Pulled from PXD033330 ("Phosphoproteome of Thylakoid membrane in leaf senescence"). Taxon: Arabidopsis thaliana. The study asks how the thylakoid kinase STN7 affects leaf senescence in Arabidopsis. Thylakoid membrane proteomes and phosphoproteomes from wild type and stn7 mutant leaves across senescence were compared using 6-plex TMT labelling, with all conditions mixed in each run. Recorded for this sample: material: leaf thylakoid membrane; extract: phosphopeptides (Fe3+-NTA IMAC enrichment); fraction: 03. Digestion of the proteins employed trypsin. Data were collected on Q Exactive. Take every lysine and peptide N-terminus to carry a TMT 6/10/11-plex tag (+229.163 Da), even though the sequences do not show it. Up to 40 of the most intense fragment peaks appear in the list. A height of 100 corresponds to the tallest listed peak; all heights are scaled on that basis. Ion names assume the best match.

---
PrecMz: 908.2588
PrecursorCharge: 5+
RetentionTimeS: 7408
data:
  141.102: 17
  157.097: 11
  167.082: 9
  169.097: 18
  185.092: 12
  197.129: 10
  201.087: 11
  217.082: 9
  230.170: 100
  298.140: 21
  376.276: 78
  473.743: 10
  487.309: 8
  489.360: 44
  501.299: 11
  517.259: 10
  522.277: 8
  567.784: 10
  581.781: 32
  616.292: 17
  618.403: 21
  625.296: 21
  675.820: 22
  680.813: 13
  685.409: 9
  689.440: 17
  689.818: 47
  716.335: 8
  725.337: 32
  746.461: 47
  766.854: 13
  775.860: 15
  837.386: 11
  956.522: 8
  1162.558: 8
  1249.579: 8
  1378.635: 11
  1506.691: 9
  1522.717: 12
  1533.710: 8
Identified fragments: 376.276 y1, 489.360 y2, 618.403 y3, 689.440 y4, 746.461 y5, 501.299 b2, 473.743 b7^2, 517.259 b8^2, 1162.558 b9, 581.781 b9^2, 1249.579 b10, 625.296 b10^2, 1378.635 b11, 689.818 b11^2, 725.337 b12^2, 775.860 b13^2, 616.292 b10-H2O^2, 680.813 b11-H2O^2, 716.335 b12-H2O^2, 766.854 b13-H2O^2, 141.102 internal-PA-CO, 157.097 internal-PS-CO, 167.082 internal-PS-H2O, 169.097 internal-PA, 185.092 internal-PS, 201.087 internal-EA, 217.082 internal-DT, 298.140 internal-PAE, 487.309 internal-KE, 230.170 tag ion
Likeliest peptide: RDTAGSESESEATPSPAEESGSGEDKEVEISAIGAEIK 90%
Elemental formula: C180[13C]12H313N46[15N]3O76 | Calculated mass: 4536.2447 Da | Precursor mass error: +2.8 ppm | Intensity explained: 86% | Bond coverage: 13 of 37 | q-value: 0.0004 | Protein match: Preprotein translocase subunit SECE1 (SECE1, O23342) | Stretches of unproven order: R1-D2, T3-E7, P14-I33